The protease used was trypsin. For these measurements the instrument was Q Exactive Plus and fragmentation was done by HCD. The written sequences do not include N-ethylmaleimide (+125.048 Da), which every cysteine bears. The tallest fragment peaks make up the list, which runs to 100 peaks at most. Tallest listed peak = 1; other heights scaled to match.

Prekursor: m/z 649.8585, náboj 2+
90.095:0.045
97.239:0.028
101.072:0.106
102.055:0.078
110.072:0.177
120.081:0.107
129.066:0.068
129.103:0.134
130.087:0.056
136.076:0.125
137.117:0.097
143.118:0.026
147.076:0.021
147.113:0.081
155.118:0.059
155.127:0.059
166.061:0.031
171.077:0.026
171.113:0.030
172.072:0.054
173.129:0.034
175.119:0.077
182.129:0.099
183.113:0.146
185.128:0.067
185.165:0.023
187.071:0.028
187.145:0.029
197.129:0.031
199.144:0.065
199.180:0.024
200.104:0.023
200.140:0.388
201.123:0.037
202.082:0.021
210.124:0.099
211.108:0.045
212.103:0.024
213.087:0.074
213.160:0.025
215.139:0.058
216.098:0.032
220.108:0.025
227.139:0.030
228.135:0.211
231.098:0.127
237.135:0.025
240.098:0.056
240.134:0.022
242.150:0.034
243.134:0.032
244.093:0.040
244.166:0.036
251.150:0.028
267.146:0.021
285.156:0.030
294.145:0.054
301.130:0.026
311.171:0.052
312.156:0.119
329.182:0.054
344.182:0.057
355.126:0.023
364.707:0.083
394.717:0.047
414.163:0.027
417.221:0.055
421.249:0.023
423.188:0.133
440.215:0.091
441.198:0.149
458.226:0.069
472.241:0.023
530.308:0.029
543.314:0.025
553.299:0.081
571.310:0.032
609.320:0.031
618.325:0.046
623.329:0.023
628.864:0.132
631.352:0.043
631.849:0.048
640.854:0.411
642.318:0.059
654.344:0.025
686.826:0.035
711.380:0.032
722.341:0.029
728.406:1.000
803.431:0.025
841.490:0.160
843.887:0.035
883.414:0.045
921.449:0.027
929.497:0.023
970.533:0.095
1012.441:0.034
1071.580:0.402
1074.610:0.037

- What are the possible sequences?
  QVTELPTLNQR
P(correct): 99%

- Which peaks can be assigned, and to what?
  728.406 -> y6+ | 640.854 -> p-H2O++ | 1071.580 -> y9+ | 200.140 -> a2+ | 228.135 -> b2+ | 841.490 -> y7+ | 441.198 -> b4-NH3+ | 183.113 -> int VT-H2O | 231.098 -> int TE | 312.156 -> b3-NH3+ | 101.072 -> a1+ | 210.124 -> b2-H2O+ | 970.533 -> y8+ | 440.215 -> b4-H2O+ | 364.707 -> y6++ | 553.299 -> b5-H2O+ | 102.055 -> Imm-E | 175.119 -> y1+ | 213.087 -> int TE-H2O | 458.226 -> b4+ | 215.139 -> int TL | 344.182 -> int TEL | 417.221 -> y3+ | 329.182 -> b3+ | 311.171 -> b3-H2O+ | 211.108 -> b2-NH3+ | 631.352 -> y5+ | 201.123 -> int VT | 173.129 -> int VT-CO | 243.134 -> int EL | 711.380 -> y6-NH3+ | 571.310 -> b5+ | 197.129 -> int TL-H2O | 187.145 -> int TL-CO | 530.308 -> y4+ | 543.314 -> a5+ | 421.249 -> y7++

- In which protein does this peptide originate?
  Phosphorylated adapter RNA export protein (Phax, Q8SYG4), residues 380 to 390.

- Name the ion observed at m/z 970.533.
  The peak at m/z 970.533 belongs to y8+, i.e. the last 8 residues (ELPTLNQR), charge 1+.

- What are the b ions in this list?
  b2, b3, b4 and b5.